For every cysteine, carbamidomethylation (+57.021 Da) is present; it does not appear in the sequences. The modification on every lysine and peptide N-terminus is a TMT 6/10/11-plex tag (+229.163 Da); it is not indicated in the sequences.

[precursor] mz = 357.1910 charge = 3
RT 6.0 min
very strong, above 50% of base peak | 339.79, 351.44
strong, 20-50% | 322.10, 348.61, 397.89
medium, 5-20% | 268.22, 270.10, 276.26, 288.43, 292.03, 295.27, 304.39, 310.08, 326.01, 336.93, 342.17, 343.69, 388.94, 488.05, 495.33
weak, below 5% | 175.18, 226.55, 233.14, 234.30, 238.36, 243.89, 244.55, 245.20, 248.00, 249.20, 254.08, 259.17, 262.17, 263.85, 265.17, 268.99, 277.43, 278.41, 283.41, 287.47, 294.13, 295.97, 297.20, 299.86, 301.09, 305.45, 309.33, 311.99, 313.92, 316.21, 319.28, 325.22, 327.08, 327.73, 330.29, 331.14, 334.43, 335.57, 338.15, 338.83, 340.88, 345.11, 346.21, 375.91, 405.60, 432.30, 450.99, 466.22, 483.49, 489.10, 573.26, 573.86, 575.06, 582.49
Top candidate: QHSPDTR
Certainty: favoured
Observed mass: 1068.551 Da
Peak labels: y1 +R (175.18); y2 +T (276.26); b2 +QH (495.33); b3^2 +S (292.03); b4^2 +P (339.79); b5^2 +D (397.89); a1 (330.29); precursor-H2O^3 (351.44)

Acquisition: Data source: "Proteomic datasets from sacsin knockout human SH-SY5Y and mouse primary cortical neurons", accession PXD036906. Taxon: Mus musculus. Digest: trypsin. Fragmentation: CID. Fragment tolerance: 0.5 m/z.